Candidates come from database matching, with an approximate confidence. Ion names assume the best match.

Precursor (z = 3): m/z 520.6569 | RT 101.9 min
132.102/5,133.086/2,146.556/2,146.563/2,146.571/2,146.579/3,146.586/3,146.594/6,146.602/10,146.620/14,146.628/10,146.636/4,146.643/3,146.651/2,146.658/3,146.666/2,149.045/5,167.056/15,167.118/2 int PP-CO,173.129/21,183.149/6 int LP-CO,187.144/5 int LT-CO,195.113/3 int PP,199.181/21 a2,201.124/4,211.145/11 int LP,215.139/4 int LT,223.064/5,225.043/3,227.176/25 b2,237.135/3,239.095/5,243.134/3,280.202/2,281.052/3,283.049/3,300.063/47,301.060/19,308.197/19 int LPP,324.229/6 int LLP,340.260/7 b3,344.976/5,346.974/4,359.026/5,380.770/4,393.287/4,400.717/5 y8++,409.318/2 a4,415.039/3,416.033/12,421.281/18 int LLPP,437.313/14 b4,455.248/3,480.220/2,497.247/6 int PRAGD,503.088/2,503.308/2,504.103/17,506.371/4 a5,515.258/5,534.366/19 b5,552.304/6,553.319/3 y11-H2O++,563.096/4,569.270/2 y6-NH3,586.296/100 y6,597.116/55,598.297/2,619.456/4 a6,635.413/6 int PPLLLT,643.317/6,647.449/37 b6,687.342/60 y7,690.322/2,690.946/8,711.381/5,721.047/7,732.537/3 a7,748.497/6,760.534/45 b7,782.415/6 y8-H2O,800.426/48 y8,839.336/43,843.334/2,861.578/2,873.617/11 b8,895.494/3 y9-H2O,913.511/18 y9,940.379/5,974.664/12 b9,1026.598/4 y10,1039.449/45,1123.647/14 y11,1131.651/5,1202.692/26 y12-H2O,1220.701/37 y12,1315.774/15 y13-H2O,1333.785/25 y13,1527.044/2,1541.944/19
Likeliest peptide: LLLPPLLLTPRAGDA (secure)
Elemental formula: C73H126N18O19 | Calculated monoisotopic mass: 1558.9447 Da | Precursor mass error: +2.7 ppm | Matched intensity: 57% | Bond coverage: 8 of 14 | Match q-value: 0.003 | From protein: Prokineticin-2 (PROK2, Q9HC23) | Protein's organism: Homo sapiens | Precursor neutral mass: 1558.949 Da | Order not shown by the fragments: P10-A15

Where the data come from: The sample comes from Homo sapiens. Conditions of this sample: run type: fraction series; strain: SK-N-MC expressing HLA-A*02:01; material: cells; health: Ewing sarcoma; treatment: untreated; extract: HLA class I peptides (bb7.2 immunoprecipitation); fraction: 7. No protease was used to prepare these peptides. Instrument used: Orbitrap Fusion.